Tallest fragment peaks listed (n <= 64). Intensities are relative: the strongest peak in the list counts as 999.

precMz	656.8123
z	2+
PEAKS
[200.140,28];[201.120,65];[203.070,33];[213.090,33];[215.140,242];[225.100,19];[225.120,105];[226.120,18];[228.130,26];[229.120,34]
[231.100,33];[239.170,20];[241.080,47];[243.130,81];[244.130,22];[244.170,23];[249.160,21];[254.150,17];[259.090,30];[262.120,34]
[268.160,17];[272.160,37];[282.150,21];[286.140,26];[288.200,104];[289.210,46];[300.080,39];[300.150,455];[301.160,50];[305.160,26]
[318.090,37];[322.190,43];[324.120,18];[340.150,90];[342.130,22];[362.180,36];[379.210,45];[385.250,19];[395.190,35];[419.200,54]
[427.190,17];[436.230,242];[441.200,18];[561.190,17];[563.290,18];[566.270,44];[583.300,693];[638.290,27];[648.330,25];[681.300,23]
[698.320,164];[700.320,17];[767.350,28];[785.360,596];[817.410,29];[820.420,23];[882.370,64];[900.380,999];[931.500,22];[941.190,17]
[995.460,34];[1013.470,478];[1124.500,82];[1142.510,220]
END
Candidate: GLEIDSDFGGFR (almost certain, 99%)
PTMs: none; Molecular formula: C58H85N15O20; Error: +0.4 ppm; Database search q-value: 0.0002; Species: Rattus norvegicus; Measured neutral mass: 1311.610 Da
Fragment ions: ID internal 229.12, FGG internal 262.12, a3 272.16, b3-H2O 282.15, b3 300.15, y2-NH3 305.16, y2 322.19, y3-NH3 362.18, y3 379.21, y4-NH3 419.20, y4 436.23, y5-NH3 566.27, y5 583.30, y6-NH3 681.30, y6 698.32, y7-H2O 767.35, y7 785.36, y8-H2O 882.37, y8 900.38, y9-H2O 995.46, y9 1013.47, y10-H2O 1124.50, y10 1142.51

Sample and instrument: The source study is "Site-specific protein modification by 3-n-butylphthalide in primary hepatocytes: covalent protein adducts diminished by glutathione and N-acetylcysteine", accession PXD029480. Material from Rattus norvegicus was analysed. The proteins were cleaved with trypsin. Recorded on Q Exactive HF-X.